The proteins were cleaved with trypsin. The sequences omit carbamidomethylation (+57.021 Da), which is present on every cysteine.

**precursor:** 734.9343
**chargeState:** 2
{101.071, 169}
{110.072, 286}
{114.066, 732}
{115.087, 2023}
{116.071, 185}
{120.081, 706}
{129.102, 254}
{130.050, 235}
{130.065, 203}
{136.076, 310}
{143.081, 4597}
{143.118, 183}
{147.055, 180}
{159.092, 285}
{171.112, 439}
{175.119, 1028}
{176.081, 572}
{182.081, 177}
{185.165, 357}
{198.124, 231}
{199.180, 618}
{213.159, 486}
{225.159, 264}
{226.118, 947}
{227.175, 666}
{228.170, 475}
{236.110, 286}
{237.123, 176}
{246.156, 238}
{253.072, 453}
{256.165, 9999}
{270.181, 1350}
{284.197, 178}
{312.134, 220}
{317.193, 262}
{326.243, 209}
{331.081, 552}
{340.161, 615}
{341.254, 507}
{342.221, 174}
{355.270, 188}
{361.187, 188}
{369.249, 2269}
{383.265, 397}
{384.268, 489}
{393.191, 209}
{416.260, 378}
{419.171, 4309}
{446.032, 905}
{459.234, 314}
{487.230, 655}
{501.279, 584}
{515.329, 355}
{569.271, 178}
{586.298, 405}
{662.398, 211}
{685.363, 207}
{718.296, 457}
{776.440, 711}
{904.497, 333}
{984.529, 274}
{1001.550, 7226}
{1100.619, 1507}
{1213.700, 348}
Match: (carb)-VLIVPQNFVVAAR, 85%
Modifications: carbamylation on the N-terminus
Calculated monoisotopic mass: 1467.8562 Da
Error: -1.5 ppm
Bonds covered: 12 of 12
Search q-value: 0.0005
Precursor neutral mass: 1467.854 Da
Stretches of unproven order: none
Peak assignments:
immonium Q: 101.071
a1: 115.087
immonium F: 120.081
b1: 143.081
int. VA-CO: 143.118
int. VA: 171.112
y1: 175.119
int. IV-CO: 185.165
int. PQ-CO: 198.124
int. LI-CO: 199.180
int. IV: 213.159
int. PQ: 226.118
int. LI: 227.175
a2: 228.170
y2: 246.156
b2: 256.165
int. VVA: 270.181
y3: 317.193
int. LIV: 326.243
int. PQN: 340.161
a3: 341.254
int. NFV: 361.187
b3: 369.249
y4: 416.260
int. PQNF: 487.230
y9++: 501.279
y5: 515.329
int. PQNFV: 586.298
y6: 662.398
int. PQNFVV: 685.363
y7: 776.440
y8: 904.497
y9-NH3: 984.529
y9: 1001.550
y10: 1100.619
y11: 1213.700